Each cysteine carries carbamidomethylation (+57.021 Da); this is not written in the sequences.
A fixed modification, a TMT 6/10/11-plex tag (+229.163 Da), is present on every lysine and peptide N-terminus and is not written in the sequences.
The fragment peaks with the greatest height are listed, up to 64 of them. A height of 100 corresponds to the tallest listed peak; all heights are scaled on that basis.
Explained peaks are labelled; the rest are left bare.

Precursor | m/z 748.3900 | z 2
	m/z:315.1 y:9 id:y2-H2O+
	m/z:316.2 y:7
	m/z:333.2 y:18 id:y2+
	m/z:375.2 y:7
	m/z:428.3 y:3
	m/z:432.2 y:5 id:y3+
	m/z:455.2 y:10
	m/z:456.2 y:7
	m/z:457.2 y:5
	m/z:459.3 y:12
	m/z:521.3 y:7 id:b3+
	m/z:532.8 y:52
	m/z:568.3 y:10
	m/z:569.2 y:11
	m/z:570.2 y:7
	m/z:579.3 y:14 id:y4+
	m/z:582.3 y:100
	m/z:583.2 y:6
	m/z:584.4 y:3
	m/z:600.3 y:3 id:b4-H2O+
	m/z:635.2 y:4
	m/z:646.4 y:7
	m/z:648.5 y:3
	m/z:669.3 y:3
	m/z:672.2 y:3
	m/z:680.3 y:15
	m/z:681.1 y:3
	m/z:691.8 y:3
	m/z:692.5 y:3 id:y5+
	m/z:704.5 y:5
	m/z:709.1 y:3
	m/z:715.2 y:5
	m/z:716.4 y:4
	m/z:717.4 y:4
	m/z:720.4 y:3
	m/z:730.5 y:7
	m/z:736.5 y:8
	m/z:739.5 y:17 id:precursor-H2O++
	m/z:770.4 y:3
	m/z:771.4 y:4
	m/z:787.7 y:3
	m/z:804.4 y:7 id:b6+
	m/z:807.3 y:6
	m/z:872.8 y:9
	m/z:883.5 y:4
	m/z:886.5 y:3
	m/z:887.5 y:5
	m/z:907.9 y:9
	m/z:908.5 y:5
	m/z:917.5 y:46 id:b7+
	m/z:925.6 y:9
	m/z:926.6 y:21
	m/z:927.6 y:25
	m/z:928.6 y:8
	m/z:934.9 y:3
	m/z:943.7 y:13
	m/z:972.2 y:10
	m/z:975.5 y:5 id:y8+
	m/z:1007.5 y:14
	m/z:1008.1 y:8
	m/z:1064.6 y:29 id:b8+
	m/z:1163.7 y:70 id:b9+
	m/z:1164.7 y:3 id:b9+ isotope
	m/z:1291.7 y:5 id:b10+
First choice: GFSPADIFVQW
Est. probability: 99%
Modified residues: only the fixed ones
Calculated monoisotopic mass: 1494.7710 Da
Bonds covered: 6 of 10
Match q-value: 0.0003
Observed mass: 1494.765 Da

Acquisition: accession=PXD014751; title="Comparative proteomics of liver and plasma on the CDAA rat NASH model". Sample source (organism): Rattus norvegicus. Experimental condition: strain: Han Wistar (RjHan:WI); time: 12 weeks on diet; diet: CDAA and CSAA animals mixed in one TMT plex. Peptides were produced with trypsin as the protease. Note that the data were acquired on Orbitrap Fusion Lumos with CID fragmentation. Expect fragment mass errors of up to 0.5 m/z.